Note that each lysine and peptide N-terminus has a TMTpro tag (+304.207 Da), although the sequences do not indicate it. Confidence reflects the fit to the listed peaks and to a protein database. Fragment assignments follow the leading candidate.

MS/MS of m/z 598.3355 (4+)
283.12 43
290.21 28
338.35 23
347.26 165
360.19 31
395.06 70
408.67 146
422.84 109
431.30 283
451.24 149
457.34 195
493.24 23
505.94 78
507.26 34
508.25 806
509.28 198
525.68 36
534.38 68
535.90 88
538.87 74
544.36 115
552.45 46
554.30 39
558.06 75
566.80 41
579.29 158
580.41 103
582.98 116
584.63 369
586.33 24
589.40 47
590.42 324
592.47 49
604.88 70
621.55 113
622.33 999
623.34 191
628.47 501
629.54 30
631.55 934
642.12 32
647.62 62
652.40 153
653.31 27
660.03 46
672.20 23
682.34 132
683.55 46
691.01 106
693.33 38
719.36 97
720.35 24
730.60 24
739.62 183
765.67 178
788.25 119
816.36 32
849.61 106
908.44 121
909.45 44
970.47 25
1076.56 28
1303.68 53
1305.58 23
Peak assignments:
m/z 451.24: y1
m/z 508.25: y2
m/z 579.29: y3
m/z 290.21: y3 2+
m/z 693.33: y4
m/z 347.26: y4 2+
m/z 431.30: y6 2+
m/z 544.36: y8 2+
m/z 691.01: y11 2+
m/z 739.62: y12 2+
m/z 493.24: b2
m/z 622.33: b3
m/z 719.36: b4
m/z 816.36: b5
m/z 408.67: b5 2+
m/z 457.34: b6 2+
m/z 1303.68: b10
m/z 652.40: b10 2+
m/z 765.67: b12 2+
m/z 849.61: b14 2+
m/z 970.47: b17 2+
m/z 682.34: y11-NH3 2+ or y11-H2O 2+
m/z 788.25: y13 2+ or a5
m/z 509.28: y2 isotope
m/z 623.34: b3 isotope
m/z 720.35: b4 isotope
Possible identities:
* STEPPPPPPVPEPANAGK (confident, 99%)
Mods: only the fixed ones | Matched intensity: 54% | Backbone bonds with an ion: 12 of 17 | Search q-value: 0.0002 | Protein: General transcription factor II-I (Gtf2i, Q9ESZ8) | Order not fixed by the main ion series: S1-T2, P8-V10, P11-E12, P13-A14

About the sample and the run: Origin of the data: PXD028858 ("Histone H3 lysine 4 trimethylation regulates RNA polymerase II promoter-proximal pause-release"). Material from Mus musculus was analysed. Digestion protease: trypsin. Spectra from Orbitrap Fusion Lumos, fragmentation method CID. The fragment scans are low resolution (about ±0.5 m/z).